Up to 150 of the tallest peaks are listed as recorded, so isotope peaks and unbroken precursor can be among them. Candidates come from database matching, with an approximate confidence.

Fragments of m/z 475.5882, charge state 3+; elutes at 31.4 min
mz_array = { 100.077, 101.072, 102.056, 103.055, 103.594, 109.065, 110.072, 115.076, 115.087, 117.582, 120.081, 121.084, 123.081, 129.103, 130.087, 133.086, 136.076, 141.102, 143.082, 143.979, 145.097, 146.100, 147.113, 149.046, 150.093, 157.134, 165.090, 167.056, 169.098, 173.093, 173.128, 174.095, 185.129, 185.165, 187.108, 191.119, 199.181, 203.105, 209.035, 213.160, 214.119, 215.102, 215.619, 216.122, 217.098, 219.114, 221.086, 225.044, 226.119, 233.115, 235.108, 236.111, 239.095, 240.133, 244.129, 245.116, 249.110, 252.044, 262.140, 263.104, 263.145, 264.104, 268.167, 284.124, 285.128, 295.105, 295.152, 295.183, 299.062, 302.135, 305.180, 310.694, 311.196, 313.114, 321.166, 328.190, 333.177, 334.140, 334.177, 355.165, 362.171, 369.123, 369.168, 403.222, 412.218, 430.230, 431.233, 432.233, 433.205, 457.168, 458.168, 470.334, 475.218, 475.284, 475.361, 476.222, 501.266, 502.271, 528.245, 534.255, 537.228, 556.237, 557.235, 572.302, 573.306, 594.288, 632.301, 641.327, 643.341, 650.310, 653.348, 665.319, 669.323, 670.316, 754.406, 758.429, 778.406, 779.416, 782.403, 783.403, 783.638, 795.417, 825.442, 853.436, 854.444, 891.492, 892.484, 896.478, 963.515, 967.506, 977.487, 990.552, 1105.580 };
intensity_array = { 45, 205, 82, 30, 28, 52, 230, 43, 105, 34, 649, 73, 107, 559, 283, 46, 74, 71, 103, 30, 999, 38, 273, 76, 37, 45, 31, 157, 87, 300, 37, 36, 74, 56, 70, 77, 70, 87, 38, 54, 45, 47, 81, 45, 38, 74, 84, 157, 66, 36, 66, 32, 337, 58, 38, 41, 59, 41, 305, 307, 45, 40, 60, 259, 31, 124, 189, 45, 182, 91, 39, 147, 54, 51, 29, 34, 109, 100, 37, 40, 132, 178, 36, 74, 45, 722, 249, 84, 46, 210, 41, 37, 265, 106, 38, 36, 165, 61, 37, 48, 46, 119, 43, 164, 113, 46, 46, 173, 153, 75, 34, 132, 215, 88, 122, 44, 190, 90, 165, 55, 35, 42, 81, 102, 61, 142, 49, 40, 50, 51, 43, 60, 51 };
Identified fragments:
- 147.113: y1 +K
- 262.140: y2 +D
- 333.177: y3 +A
- 430.230: y4 +P
- 215.619: y4²⁺
- 501.266: y5 +A
- 572.302: y6 +A
- 643.341: y7 +A
- 1105.580: y11
- 173.093: b2 +TA
- 457.168: b4 +FD(+21.98)
- 556.237: b5 +V
- 669.323: b6 +I
- 782.403: b7 +L
- 853.436: b8 +A
- 129.103: y1-H2O
- 130.087: y1-NH3
- 244.129: y2-H2O
- 245.116: y2-NH3
- 412.218: y4-H2O
- 653.348: y13-H2O²⁺
- 145.097: a2
- 528.245: a5
- 641.327: a6
- 754.406: a7
- 825.442: a8
- 115.087: internal-AA-CO
- 141.102: internal-AP-CO
- 143.082: internal-AA
- 157.134: internal-LA-CO
- 169.098: internal-AP
- 185.129: internal-LA
- 185.165: internal-VI-CO
- 191.119: internal-AF-CO
- 213.160: internal-VI
- 214.119: internal-AAA
- 219.114: internal-AF
- 240.133: internal-AAP
- 284.124: internal-PAD
- 120.081: Imm-F
- 121.084: Imm-F iso1
- 146.100: a2 iso1
- 174.095: b2 iso1
- 216.122: y4²⁺ iso1
- 263.145: y2 iso1
- 285.128: internal-PAD iso1
- 334.177: y3 iso1
- 431.233: y4 iso1
- 432.233: y4 iso2
- 458.168: b4 iso1
- 502.271: y5 iso1
- 557.235: b5 iso1
- 573.306: y6 iso1
- 783.403: b7 iso1
- 854.444: b8 iso1
Candidate: TAFDVILAAAPADK with a sodium ion in place of a proton (+21.982 Da); the site is not settled (90%)
Protein match: Multifunctional fusion protein (rplJL, A0A0K2G9H7); Residues: 243-256; Species: Nitrospira moscoviensis; Neutral mass: 1423.743 Da

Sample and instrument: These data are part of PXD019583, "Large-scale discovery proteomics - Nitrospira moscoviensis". The sample was taken from Nitrospira moscoviensis. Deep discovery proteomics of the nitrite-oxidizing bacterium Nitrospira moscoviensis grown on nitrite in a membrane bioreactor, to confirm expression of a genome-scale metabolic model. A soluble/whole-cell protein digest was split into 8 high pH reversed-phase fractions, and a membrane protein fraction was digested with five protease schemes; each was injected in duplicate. Sample details: strain: M-1; genome: NZ_CP011801.1; material: cells; medium: NOB mineral salts medium with nitrite; setting: membrane bioreactor, steady state; extract: membrane protein fraction (DDM solubilised). The proteins underwent trypsin digestion. Instrument: Q Exactive.